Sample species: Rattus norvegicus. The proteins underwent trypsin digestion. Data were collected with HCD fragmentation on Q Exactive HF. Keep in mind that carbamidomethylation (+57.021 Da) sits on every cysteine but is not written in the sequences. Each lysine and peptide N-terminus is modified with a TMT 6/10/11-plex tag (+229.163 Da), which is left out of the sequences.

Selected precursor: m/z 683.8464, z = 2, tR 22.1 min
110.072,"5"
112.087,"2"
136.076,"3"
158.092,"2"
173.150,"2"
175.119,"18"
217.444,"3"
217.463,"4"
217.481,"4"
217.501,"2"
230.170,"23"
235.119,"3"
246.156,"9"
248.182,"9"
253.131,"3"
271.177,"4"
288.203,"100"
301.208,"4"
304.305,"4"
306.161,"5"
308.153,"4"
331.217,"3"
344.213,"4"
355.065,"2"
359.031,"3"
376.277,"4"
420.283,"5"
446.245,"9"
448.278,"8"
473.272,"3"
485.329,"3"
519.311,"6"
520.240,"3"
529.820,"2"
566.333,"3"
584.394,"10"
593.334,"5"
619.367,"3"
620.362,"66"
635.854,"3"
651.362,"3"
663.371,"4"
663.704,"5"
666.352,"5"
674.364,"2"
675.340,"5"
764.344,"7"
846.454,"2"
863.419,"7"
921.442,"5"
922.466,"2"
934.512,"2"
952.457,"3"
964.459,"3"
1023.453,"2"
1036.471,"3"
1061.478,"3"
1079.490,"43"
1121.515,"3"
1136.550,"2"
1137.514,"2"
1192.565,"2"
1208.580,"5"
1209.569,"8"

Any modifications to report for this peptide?
No.

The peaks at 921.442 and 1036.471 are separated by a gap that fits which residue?
The match is aspartate (D): gap 115.029, residue mass 115.027.

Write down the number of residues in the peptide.
10 amino acid residues.

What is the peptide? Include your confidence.
TDCSAVTDIR
Reliability: almost certain

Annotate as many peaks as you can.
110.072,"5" [?]
112.087,"2" [imm. R-NH3]
136.076,"3" [?]
158.092,"2" [y1-NH3]
173.150,"2" [?]
175.119,"18" [y1]
217.444,"3" [?]
217.463,"4" [?]
217.481,"4" [?]
217.501,"2" [?]
230.170,"23" [whole tag]
235.119,"3" [?]
246.156,"9" [?]
248.182,"9" [?]
253.131,"3" [?]
271.177,"4" [y2-NH3]
288.203,"100" [y2]
301.208,"4" [?]
304.305,"4" [?]
306.161,"5" [?]
308.153,"4" [?]
331.217,"3" [b1]
344.213,"4" [?]
355.065,"2" [?]
359.031,"3" [?]
376.277,"4" [?]
420.283,"5" [?]
446.245,"9" [b2]
448.278,"8" [?]
473.272,"3" [?]
485.329,"3" [?]
519.311,"6" [?]
520.240,"3" [?]
529.820,"2" [?]
566.333,"3" [?]
584.394,"10" [?]
593.334,"5" [?]
619.367,"3" [?]
620.362,"66" [?]
635.854,"3" [?]
651.362,"3" [?]
663.371,"4" [?]
663.704,"5" [?]
666.352,"5" [?]
674.364,"2" [?]
675.340,"5" [prec-NH3++]
764.344,"7" [b5]
846.454,"2" [?]
863.419,"7" [b6]
921.442,"5" [y8]
922.466,"2" [?]
934.512,"2" [?]
952.457,"3" [?]
964.459,"3" [b7]
1023.453,"2" [?]
1036.471,"3" [y9]
1061.478,"3" [b8-H2O]
1079.490,"43" [b8]
1121.515,"3" [?]
1136.550,"2" [?]
1137.514,"2" [?]
1192.565,"2" [b9]
1208.580,"5" [?]
1209.569,"8" [?]

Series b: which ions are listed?
b1, b2, b5, b6, b7, b8 and b9.